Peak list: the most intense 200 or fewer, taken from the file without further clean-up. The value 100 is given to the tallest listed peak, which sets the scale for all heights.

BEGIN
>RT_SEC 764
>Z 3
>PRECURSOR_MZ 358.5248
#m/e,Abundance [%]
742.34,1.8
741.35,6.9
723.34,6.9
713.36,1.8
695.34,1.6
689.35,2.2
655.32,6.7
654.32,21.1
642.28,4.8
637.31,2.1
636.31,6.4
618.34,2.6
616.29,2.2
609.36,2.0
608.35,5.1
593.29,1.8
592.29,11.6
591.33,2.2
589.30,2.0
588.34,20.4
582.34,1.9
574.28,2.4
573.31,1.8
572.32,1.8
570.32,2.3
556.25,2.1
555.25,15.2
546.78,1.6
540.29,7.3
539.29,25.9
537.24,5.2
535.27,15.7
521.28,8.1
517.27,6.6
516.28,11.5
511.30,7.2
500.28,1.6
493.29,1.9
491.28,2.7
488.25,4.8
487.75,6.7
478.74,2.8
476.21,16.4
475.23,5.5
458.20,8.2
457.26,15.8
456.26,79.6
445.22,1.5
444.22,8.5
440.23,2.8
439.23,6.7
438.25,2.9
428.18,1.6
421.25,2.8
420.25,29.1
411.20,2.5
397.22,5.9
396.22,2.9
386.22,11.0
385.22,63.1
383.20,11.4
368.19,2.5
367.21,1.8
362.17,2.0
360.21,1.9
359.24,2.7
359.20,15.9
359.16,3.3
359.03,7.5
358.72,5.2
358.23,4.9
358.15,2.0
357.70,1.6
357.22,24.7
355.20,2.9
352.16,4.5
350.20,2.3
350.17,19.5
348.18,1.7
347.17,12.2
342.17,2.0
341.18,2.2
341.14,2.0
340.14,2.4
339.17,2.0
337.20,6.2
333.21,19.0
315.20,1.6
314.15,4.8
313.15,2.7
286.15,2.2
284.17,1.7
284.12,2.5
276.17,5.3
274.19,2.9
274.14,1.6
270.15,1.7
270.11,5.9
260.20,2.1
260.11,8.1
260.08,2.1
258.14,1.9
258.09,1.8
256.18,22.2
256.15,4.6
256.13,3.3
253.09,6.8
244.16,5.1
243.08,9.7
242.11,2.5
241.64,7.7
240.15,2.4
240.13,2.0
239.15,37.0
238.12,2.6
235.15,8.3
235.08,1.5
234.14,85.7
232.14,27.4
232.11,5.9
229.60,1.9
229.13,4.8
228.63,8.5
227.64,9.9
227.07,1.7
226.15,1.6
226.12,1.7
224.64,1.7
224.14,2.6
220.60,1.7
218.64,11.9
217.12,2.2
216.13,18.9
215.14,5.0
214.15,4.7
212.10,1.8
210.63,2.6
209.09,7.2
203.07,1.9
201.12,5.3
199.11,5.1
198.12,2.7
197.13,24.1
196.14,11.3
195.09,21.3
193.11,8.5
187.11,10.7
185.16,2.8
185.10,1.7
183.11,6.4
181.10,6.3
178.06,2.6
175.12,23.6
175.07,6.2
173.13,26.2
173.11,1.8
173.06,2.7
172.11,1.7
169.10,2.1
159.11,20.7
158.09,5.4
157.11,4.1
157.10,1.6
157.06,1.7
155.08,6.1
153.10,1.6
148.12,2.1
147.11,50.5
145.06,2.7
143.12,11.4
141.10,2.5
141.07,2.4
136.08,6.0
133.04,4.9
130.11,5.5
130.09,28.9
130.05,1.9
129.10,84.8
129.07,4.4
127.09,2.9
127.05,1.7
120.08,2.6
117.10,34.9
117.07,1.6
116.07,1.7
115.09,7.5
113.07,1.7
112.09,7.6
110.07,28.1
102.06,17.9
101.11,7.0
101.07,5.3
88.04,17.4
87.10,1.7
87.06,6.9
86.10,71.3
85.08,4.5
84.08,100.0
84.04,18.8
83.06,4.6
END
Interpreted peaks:
ion	m/z
y1 +K	147.11
y2 +S	234.14
y3 +V	333.21
y4 +S	420.25
y4^2+	210.63
y5 +D	535.27
y6 +G	592.29
y7 +P	689.35
y9^2+ +RE	487.75
b2 +VR	256.18
b3 +E	385.22
b3^2+	193.11
b4^2+ +P	241.64
b5 +G	539.29
b5^2+	270.15
b6 +D	654.32
b7 +S	741.35
y1-H2O	129.10
y1-NH3	130.09
y2-H2O	216.13
y2-NH3	217.12
y3-H2O	315.20
y9-H2O^2+	478.74
b2-NH3	239.15
b2-NH3^2+	120.08
b3-H2O	367.21
b3-NH3	368.19
b5-H2O	521.28
b6-H2O	636.31
b7-H2O	723.34
b7-H2O^2+	362.17
a5	511.30
a7	713.36
int. SVS-H2O	256.13
int. PGD	270.11
int. SVS	274.14
int. EPG	284.12
int. REP	383.20
int. REPG	440.23
E-H2O immonium	84.04
K-NH3 immonium	84.08
D immonium	88.04
K immonium	101.11
E immonium	102.06
R-NH3 immonium	112.09
K-NH3 immonium isotope	85.08
y1-H2O isotope	130.11
y1 isotope	148.12
y2 isotope	235.15
b2-NH3 isotope	240.15
b3 isotope	386.22
y4 isotope	421.25
y9^2+ isotope	488.25
b5 isotope	540.29
y6 isotope	593.29
b6-H2O isotope	637.31
b6 isotope	655.32
Interpretation: VREPGDSVSK
Reliability: almost certain, 99%
Modifications: none; Formula: C44H76N14O17; Monoisotopic mass: 1072.5513 Da; Error: +1.2 ppm; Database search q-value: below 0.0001; Protein: Coatomer subunit gamma (MEDL_9905, A0A8S3QIL6); Measured neutral mass: 1072.553 Da; Residues the ladder does not order: none

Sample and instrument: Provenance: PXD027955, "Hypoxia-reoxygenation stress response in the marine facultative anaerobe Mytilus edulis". The biological material was derived from Mytilus edulis. Sample details: material: digestive gland mitochondria; extract: phosphoprotein enrichment; treatment: normoxic control. Proteins were cut into peptides with trypsin. Acquisition instrument: Q Exactive.